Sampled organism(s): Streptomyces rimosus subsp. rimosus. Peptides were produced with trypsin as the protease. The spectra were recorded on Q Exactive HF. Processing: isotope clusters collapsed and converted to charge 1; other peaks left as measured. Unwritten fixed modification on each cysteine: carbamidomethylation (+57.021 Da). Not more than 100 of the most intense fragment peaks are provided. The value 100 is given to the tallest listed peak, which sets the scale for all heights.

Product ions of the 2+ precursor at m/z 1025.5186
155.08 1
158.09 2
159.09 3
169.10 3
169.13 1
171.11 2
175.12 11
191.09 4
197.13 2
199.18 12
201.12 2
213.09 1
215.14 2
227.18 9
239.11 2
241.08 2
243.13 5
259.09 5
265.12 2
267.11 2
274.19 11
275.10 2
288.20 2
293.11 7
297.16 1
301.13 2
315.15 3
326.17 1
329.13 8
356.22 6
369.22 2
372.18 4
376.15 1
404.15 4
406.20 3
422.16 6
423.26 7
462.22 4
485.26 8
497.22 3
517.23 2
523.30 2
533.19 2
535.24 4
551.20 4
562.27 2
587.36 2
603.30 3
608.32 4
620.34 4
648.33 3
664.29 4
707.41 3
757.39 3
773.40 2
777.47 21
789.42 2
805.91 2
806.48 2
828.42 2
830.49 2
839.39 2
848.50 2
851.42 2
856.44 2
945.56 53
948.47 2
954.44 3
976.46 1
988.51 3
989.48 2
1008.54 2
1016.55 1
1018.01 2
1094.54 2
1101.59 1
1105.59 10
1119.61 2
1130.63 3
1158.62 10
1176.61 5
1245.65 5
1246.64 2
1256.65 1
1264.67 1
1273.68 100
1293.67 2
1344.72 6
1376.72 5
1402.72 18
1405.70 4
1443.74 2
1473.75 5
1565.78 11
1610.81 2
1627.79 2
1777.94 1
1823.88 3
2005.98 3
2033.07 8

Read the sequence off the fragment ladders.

Converting the precursor at m/z 1025.5186 (2+) to neutral mass gives 2049.023 Da.

y-ion ladder, read starting at the C-terminus, from H2O plus a proton (19.018):
y(n) 423.26: +404.24 = an unresolved gap
y(n) 777.47: +354.21 = an unresolved gap
y(n) 848.50: +71.03 = A
y(n) 945.56: +97.06 = P
y(n) 1105.59: +160.03 = C(+57.02)
y(n) 1176.61: +71.02 = A
y(n) 1273.68: +97.07 = P
y(n) 1402.72: +129.04 = E
y(n) 1565.78: +163.06 = Y
y(n) 1823.88: +258.10 = possibly E + E
MH+ exceeds the last y ion by 226.15, corresponding to possibly L/I + L/I

Take a proton (1.007) as the start and read the b series from the N-terminus:
b2 227.18: +226.17 = possibly L/I + L/I
b3 356.22: +129.04 = E
b4 485.26: +129.04 = E
b5 648.33: +163.07 = Y
b(n) 1627.79: +979.46 = an unresolved gap
Step from the last b ion to MH+ less water: 404.23 = an unresolved gap

These steps get as far as [gap 226.17]EEYEPACPA[gap 354.21][gap 404.24], leaving the gaps open.

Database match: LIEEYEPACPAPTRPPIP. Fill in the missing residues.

LI weighs 226.168, for the gap of 226.17.
PTR weighs 354.202, for the gap of 354.21.
PPIP weighs 404.242, for the gap of 404.24.
Whole peptide: calculated 2049.024 Da, measured 2049.023.

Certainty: secure, 99%
Peak labels: internal PA at 169.10; a2 at 199.18; internal IE-CO at 215.14; b2 at 227.18; internal EE-H2O at 241.08; internal IE at 243.13; internal EE at 259.09; internal EY-CO at 265.12; internal EY-H2O at 275.10; internal EY at 293.11; internal PAC at 329.13; b3 at 356.22; internal IEE at 372.18; internal EEY-H2O at 404.15; internal EEY at 422.16; y4 at 423.26; b4 at 485.26; internal PAPTR at 523.30; internal EEYE at 551.20; a5 at 620.34; b5 at 648.33; y7 at 777.47; y8-H2O at 830.49; y8 at 848.50; y9 at 945.56; y10 at 1105.59; y11-H2O at 1158.62; y11 at 1176.61; y12-NH3 at 1256.65; y12 at 1273.68; y13 at 1402.72; y14 at 1565.78; b14 at 1627.79; y16 at 1823.88